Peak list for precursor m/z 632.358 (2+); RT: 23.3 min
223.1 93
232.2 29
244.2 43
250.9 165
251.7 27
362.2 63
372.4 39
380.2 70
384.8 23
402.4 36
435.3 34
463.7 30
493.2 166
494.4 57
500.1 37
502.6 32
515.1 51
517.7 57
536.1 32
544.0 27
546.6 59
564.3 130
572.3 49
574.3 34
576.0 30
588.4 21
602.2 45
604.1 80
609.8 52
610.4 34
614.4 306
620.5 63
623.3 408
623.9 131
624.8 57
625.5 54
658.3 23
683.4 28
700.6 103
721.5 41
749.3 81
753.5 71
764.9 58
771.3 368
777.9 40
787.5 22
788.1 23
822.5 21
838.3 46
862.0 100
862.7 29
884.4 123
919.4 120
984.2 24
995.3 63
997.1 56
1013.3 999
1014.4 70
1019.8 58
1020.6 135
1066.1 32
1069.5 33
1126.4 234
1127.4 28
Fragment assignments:
- 244.2: y2 +PK
- 515.1: y5 +IGT
- 700.6: y7 +AN
- 771.3: y8 +A
- 884.4: y9 +L
- 1013.3: y10 +E
- 1126.4: y11 +I
- 250.9: b2 +HI
- 380.2: b3 +E
- 493.2: b4 +L
- 564.3: b5 +A
- 749.3: b7 +AN
- 919.4: b9 +IG
- 1020.6: b10 +T
- 753.5: y8-18
- 362.2: b3-18
- 223.1: a2
- 623.3: precursor-18(2+)
- 494.4: b4 13C
- 1014.4: y10 13C
- 1127.4: y11 13C
Leading candidate: HIELAANIGTPK - 0.99
Modifications: none; Calculated monoisotopic mass: 1262.6983 Da; Share of listed intensity explained: 63%; Backbone bonds with an ion: 8 of 11; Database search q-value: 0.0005; Protein match: Phosphoenolpyruvate-protein phosphotransferase (C8U37_10192, A0A2T5IR09); Protein positions: 270-281; Organism: Trichococcus patagoniensis; Observed mass: 1262.701 Da; Order not fixed by the main ion series: A6-N7, I8-G9, P11-K12

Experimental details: Organism: Trichococcus patagoniensis. Proteolytic enzyme: trypsin. Data were collected with CID fragmentation on LTQ Orbitrap. Low-resolution MS/MS; allow 0.5 m/z on fragment masses.